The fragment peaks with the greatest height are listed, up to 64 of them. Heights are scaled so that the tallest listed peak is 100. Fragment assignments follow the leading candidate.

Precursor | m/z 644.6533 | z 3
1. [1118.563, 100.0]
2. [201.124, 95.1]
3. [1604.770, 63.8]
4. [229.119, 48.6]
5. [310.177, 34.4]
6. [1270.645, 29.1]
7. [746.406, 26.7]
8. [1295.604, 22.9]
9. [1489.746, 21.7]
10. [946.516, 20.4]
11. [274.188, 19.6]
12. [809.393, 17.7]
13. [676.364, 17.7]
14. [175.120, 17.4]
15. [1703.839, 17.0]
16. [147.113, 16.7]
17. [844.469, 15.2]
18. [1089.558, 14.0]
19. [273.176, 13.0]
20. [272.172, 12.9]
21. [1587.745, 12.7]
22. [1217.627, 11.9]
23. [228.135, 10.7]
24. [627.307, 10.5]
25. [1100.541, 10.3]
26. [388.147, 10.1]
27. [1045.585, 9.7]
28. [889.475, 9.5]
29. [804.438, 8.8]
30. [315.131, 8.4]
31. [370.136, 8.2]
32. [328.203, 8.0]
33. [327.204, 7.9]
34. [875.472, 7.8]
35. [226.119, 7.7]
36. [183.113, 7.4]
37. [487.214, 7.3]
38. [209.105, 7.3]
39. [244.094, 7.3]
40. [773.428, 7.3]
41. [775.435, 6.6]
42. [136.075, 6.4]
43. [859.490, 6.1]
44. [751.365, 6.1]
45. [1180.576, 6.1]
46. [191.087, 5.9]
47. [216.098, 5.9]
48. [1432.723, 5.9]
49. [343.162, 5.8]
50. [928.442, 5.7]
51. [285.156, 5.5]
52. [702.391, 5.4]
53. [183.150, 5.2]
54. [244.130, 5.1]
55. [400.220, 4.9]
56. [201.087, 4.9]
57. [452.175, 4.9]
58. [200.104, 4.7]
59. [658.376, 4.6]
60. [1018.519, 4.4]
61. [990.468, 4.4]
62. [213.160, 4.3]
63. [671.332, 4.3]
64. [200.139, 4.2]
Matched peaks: 147.113 (y1), 310.177 (y2), 751.365 (y6), 1118.563 (y9), 1217.627 (y10), 1432.723 (y12), 1489.746 (y13), 1604.770 (y14), 1703.839 (y15), 229.119 (b2), 1587.745 (y14-NH3), 201.124 (a2), 200.139 (internal QV-CO), 213.160 (internal LV), 216.098 (internal SQ), 226.119 (internal PQ), 228.135 (internal QV), 388.147 (internal DGSQ), 136.075 (immonium Y)
Top hit: DLVDGSQVPNRPQTDYK
Posterior probability: 99%
Mods: none | Calculated mass: 1930.9385 Da | Cleavages seen: 9 of 16 | Taxon: Streptomyces rimosus

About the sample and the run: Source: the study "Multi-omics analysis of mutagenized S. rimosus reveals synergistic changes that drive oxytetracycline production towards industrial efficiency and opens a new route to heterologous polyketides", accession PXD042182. The sample comes from Streptomyces rimosus subsp. rimosus. The sample: material: cells. Enzymatic digestion was performed using trypsin. The peptides were measured on Q Exactive HF. Peaks come from MaxQuant's processed lists, in which most multiply charged fragments are given as 1+.